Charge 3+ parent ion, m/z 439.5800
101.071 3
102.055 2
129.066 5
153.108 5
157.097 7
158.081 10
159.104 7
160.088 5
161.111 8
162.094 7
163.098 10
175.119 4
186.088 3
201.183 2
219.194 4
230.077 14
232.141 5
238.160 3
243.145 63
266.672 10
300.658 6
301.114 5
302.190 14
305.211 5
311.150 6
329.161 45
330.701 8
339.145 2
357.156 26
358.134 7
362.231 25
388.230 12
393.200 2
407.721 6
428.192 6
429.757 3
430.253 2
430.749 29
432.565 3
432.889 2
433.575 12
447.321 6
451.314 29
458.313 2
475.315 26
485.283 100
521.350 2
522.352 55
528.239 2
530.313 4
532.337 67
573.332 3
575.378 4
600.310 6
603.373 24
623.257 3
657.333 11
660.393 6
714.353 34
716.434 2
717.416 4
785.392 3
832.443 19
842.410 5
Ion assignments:
y5: 485.28
b3: 532.34
y5²⁺: 243.15
y8: 714.35
b2: 475.32
b1: 362.23
b4: 603.37
b7: 832.44
int. GGD: 230.08
precursor-H2O³⁺: 433.58
y4: 388.23
y7: 657.33
int. GV: 157.10
a2: 447.32
y6: 600.31
b5: 660.39
y6²⁺: 300.66
y2: 232.14
int. AGGD: 301.11
y10: 842.41
int. GA: 129.07
whole tag: 305.21
y1: 175.12
b6: 717.42
a4: 575.38
y9: 785.39
int. GAG: 186.09
int. GA-CO: 101.07
y9²⁺: 393.20
First choice: [+304.2054]-GLGAGGDPGVGR (99%)
Elemental formula: C48[13C]7H93N18[15N]O18
Theoretical neutral mass: 1315.7151 Da
Precursor mass error: +2.3 ppm
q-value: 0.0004

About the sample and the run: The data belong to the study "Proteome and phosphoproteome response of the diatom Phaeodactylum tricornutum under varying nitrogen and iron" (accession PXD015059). This sample is of Phaeodactylum tricornutum origin. Sample details: material: cells. Enzymatic digestion was performed using trypsin. Acquisition instrument: LTQ Orbitrap Velos.